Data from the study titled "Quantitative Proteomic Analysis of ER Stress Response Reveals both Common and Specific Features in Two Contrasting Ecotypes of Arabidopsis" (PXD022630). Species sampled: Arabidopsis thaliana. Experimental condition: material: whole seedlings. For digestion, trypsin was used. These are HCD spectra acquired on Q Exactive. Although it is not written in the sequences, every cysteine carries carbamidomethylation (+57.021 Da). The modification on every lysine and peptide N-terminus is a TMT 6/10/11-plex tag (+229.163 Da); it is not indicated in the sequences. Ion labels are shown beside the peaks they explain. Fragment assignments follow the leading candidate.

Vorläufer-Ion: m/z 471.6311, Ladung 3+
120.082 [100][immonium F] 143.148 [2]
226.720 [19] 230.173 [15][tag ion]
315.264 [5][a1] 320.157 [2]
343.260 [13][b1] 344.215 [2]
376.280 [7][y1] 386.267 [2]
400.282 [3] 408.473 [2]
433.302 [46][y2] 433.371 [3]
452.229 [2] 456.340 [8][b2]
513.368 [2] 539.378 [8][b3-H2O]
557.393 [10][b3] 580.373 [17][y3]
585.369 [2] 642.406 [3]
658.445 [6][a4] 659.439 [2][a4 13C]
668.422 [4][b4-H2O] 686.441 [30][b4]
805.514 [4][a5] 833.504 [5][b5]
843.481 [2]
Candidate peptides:
1. ILTEFFGK: 99%
Elemental formula: C63[13C]8H111N11[15N]2O16
Calculated monoisotopic mass: 1411.8481 Da
Matched intensity: 86%
Bond coverage: 7 of 7
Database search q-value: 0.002
Precursor neutral mass: 1411.871 Da